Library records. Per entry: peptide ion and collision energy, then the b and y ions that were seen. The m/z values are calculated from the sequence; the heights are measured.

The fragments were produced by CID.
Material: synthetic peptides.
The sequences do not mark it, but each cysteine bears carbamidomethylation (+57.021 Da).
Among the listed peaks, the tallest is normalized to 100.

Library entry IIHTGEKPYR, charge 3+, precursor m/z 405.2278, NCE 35
175.119: 2 y1
218.121: 4 y3^2
227.175: 10 b2
282.169: 1 y4^2
326.177: 1 b6^2
338.182: 3 y2
346.690: 1 y5^2
364.234: 5 b3
375.201: 5 y6^2
390.224: 7 b7^2
425.725: 16 y7^2
435.235: 14 y3
465.282: 2 b4
494.254: 100 y8^2
520.282: 2 b9^2
522.303: 2 b5
550.796: 36 y9^2
563.330: 2 y4
651.346: 3 b6
749.394: 2 y6

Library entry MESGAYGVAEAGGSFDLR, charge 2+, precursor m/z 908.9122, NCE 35
288.203: 9 y2
348.122: 2 b3
403.230: 5 y3
476.181: 5 b5
511.749: 1 y10^2
550.298: 7 y4
561.283: 1 y11^2
589.794: 2 y12^2
637.330: 10 y5
639.244: 11 b6
671.325: 3 y13^2
694.352: 21 y6
696.266: 4 b7
706.844: 3 y14^2
735.355: 7 y15^2
751.373: 57 y7
778.871: 19 y16^2
795.334: 35 b8
822.410: 51 y8
843.392: 5 y17^2
866.371: 16 b9
951.453: 38 y9
995.414: 22 b10
1022.490: 100 y10
1066.451: 25 b11
1121.559: 16 y11
1123.472: 13 b12
1178.580: 59 y12
1180.494: 9 b13
1267.526: 6 b14
1341.643: 33 y13
1412.680: 3 y14
1414.594: 3 b15
1469.702: 4 y15
1529.621: 10 b16
1556.734: 4 y16
1642.705: 7 b17

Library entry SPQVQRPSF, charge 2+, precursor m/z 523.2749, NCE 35
166.086: 3 y1
185.092: 12 b2
253.118: 4 y2
313.151: 12 b3
317.669: 2 y5^2
348.693: 6 b6^2
350.171: 50 y3
367.203: 2 y6^2
397.219: 5 b7^2
412.219: 38 b4
431.233: 27 y7^2
440.735: 25 b8^2
479.759: 69 y8^2
506.272: 71 y4
540.278: 15 b5
634.331: 100 y5
696.379: 65 b6
733.399: 66 y6
861.458: 30 y7
880.464: 3 b8

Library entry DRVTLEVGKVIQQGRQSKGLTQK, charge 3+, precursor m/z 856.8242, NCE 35
272.135: 3 b2
376.219: 11 y3
546.325: 23 y5
549.319: 14 b10^2
585.336: 6 b5
605.861: 9 b11^2
669.891: 6 b12^2
674.420: 6 y6
679.879: 6 y12^2
714.378: 29 b6
733.920: 11 b13^2
736.421: 11 y13^2
761.452: 11 y7
762.431: 6 b14^2
785.955: 9 y14^2
840.481: 26 b15^2
870.468: 9 b8
878.513: 6 y16^2
904.510: 11 b16^2
928.047: 26 y17^2
948.026: 9 b17^2
992.569: 9 y18^2
998.563: 14 b9
1012.074: 100 b18^2
1040.585: 20 b19^2
1049.111: 11 y19^2
1097.631: 51 b10
1099.634: 17 y20^2
1102.633: 9 y10
1147.651: 17 b21^2
1149.169: 31 y21^2
1210.715: 6 b11
1211.680: 14 b22^2
1230.691: 11 y11
1338.774: 3 b12
1358.750: 6 y12

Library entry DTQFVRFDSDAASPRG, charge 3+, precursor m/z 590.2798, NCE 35
217.082: 4 b2
279.653: 2 y6^2
329.193: 17 y3
337.167: 2 y7^2
345.140: 6 b3
374.193: 3 b6^2
380.683: 4 y8^2
416.225: 67 y4
447.727: 1 b7^2
487.262: 72 y5
492.209: 13 b4
505.241: 11 b8^2
511.731: 4 y10^2
548.757: 10 b9^2
558.299: 29 y6
606.270: 21 b10^2
639.315: 36 y12^2
641.789: 100 b11^2
673.326: 13 y7
677.307: 74 b12^2
712.849: 62 y13^2
720.823: 21 b13^2
747.378: 8 b6
760.358: 15 y8
769.350: 6 b14^2
776.879: 33 y14^2
827.403: 5 y15^2
875.385: 2 y9
894.447: 2 b7
1009.474: 5 b8
1022.454: 2 y10
1096.506: 2 b9
1211.533: 2 b10

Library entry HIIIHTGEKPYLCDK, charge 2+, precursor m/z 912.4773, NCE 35
364.234: 12 b3
422.170: 12 y3
451.248: 3 b8^2
477.318: 28 b4
515.296: 1 b9^2
535.254: 8 y4
555.268: 1 y9^2
614.377: 30 b5
645.354: 4 b11^2
698.318: 8 y5
701.896: 9 b12^2
715.425: 23 b6
730.864: 4 y12^2
772.446: 9 b7
781.911: 19 b13^2
787.406: 55 y13^2
795.371: 76 y6
839.424: 100 b14^2
843.948: 28 y14^2
901.489: 19 b8
923.466: 20 y7
1029.584: 59 b9
1052.508: 7 y8
1109.530: 39 y9
1126.637: 2 b10
1210.577: 57 y10
1289.700: 13 b11
1347.636: 67 y11
1402.784: 23 b12
1460.720: 40 y12
1562.815: 2 b13
1573.804: 36 y13
1677.842: 2 b14

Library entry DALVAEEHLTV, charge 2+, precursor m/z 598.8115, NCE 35
187.071: 3 b2
219.134: 3 y2
300.155: 16 b3
399.224: 16 b4
469.277: 2 y4
470.261: 7 b5
489.748: 2 b9^2
505.779: 7 y9^2
540.272: 100 b10^2
727.362: 8 y6
728.346: 5 b7
798.399: 36 y7
865.405: 4 b8
897.468: 15 y8
978.489: 15 b9
1010.552: 2 y9
1079.537: 14 b10

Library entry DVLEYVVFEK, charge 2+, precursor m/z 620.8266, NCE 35
215.103: 27 b2
276.155: 5 y2
328.187: 20 b3
423.224: 68 y3
457.229: 33 b4
513.779: 64 y8^2
522.292: 38 y4
563.313: 2 y9^2
719.361: 33 b6
784.424: 74 y6
818.429: 50 b7
913.467: 68 y7
965.498: 9 b8
1026.551: 100 y8
1094.540: 14 b9

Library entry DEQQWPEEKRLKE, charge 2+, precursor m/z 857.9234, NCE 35
245.077: 1 b2
373.135: 5 b3
389.239: 1 y3
466.264: 2 y7^2
501.194: 11 b4
514.790: 2 y8^2
545.341: 8 y4
607.830: 4 y9^2
663.807: 7 b10^2
671.859: 4 y10^2
673.436: 17 y5
687.273: 18 b5
720.349: 4 b11^2
735.889: 13 y11^2
784.326: 52 b6
800.410: 47 y12^2
802.478: 11 y6
913.369: 6 b7
931.521: 4 y7
1028.573: 100 y8
1042.411: 4 b8
1214.653: 23 y9
1326.607: 4 b10
1342.711: 3 y10
1439.691: 2 b11

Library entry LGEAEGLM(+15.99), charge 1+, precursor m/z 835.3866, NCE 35
279.137: 3 y2
300.155: 4 b3
336.159: 8 y3
371.193: 10 b4
465.201: 19 y4
500.235: 25 b5
536.238: 16 y5
557.257: 17 b6
665.281: 7 y6
670.341: 100 b7
722.303: 3 y7